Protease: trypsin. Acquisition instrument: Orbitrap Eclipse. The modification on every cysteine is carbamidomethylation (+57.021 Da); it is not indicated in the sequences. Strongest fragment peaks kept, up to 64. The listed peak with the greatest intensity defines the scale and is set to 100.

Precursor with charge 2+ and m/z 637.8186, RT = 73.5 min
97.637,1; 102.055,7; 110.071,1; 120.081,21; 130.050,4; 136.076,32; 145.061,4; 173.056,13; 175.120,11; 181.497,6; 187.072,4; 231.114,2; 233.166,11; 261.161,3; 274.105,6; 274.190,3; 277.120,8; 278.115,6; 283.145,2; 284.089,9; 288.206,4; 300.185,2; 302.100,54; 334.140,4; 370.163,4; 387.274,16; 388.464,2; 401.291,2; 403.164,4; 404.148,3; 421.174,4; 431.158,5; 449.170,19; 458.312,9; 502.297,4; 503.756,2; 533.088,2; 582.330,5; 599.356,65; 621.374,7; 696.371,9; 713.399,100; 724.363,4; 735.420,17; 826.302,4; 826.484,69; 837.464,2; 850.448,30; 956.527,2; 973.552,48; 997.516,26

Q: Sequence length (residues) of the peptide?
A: 11 residues.

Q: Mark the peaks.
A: 102.06 imm(E); 120.08 imm(F); 145.06 a2; 173.06 b2; 175.12 y1; 187.07 int(GE); 233.17 int(FI-CO); 261.16 int(FI); 274.11 a3; 274.19 y2; 277.12 int(EF); 284.09 b3-H2O; 302.10 b3; 334.14 int(GEF); 387.27 y3; 421.17 a4; 431.16 b4-H2O; 449.17 b4; 502.30 y4; 582.33 y5-NH3; 599.36 y5; 696.37 y6-NH3; 713.40 y6; 826.48 y7; 956.53 y8-NH3; 973.55 y8

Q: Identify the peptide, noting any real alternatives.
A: DGEFINPDLVR (prob. 90%)
Probable second peptide in the scan: GGYFDNYGIIR, 2+, precursor 637.81. Ions: 278.12 b3; 288.21 y2; 401.29 y3; 458.31 y4; 621.37 y5; 735.42 y6; 850.45 y7; 997.52 y8